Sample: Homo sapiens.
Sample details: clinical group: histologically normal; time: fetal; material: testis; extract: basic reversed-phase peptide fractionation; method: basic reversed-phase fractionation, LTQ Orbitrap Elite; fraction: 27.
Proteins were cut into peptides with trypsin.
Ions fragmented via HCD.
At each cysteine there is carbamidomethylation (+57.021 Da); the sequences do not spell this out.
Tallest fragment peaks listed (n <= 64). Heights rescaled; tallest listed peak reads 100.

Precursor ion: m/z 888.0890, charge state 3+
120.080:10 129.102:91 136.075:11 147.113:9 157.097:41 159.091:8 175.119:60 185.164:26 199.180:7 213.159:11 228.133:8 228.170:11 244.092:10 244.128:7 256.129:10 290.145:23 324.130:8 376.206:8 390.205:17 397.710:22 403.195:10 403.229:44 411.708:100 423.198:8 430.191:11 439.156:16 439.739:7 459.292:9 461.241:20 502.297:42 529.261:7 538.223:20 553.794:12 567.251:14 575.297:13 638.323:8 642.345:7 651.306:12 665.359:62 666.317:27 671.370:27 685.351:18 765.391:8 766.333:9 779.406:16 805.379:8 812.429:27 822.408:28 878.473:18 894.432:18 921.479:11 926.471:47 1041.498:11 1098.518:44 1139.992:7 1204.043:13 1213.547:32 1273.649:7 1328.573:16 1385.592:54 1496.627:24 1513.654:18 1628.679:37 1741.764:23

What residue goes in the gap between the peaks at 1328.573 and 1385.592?
The spacing comes out at 57.019. That corresponds to glycine (G), residue mass 57.021.

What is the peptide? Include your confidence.
1. (carb)-LVKDGEHVIDQGDDGDNFYVIDR, almost certain, 99%

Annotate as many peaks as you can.
175.119 is y(1), 290.145 is y(2), 403.229 is y(3), 502.297 is y(4), 665.359 is y(5), 812.429 is y(6), 926.471 is y(7), 1041.498 is y(8), 1098.518 is y(9), 1213.547 is y(10), 1328.573 is y(11), 1385.592 is y(12), 1513.654 is y(13), 1628.679 is y(14), 1741.764 is y(15), 1139.992 is y(20)++, 1204.043 is y(21)++, 157.097 is b(1), 685.351 is b(6), 822.408 is b(7), 411.708 is b(7)++, 921.479 is b(8), 461.241 is b(8)++, 575.297 is b(10)++, 397.710 is y(6)-H2O++, 1496.627 is y(13)-NH3, 805.379 is b(7)-NH3, 403.195 is b(7)-NH3++, 129.102 is a(1), 228.170 is a(2), 185.164 is internal VI-CO, 213.159 is internal VI, 244.092 is internal DQ, 244.128 is internal KD, 324.130 is internal GEH, 423.198 is internal GEHV, 430.191 is internal KDGE, 439.156 is internal DGEH, 120.080 is imm F, 136.075 is imm Y